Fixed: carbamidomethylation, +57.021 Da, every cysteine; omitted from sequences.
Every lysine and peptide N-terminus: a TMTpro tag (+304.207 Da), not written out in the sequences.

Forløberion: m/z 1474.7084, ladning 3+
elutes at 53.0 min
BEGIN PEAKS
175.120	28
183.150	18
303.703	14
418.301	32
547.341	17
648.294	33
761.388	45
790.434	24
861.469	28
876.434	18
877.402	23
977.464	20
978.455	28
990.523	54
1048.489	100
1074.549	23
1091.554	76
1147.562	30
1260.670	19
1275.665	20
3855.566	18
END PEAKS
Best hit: IEENAETPALEDSLSSPLESQQQCWQVATDIENTER, 90%
Mods: only the fixed ones; Theoretical neutral mass: 4421.0777 Da; Precursor mass error: +5.8 ppm; Backbone bonds with an ion: 12 of 35; Source protein: Regulator of G-protein signaling 7-binding protein (Rgs7bp, Q8BQP9); Residues the ladder does not order: E3-N4, P8-Q26, T29-D30, E32-E35
Matched peaks: 175.12: y1+; 418.30: b1+; 547.34: b2+; 648.29: y5+; 761.39: y6+; 790.43: b4+; 861.47: b5+; 977.46: y8+; 990.52: b6+; 1048.49: y9+; 1074.55: b7-NH3+; 1091.55: b7+; 1147.56: y10+

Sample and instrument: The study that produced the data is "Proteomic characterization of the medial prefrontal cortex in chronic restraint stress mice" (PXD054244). In terms of species, the sample is from Mus musculus. Conditions of this sample: material: medial prefrontal cortex. Enzymatic digestion was performed using trypsin. Analysis was carried out on Orbitrap Fusion Lumos.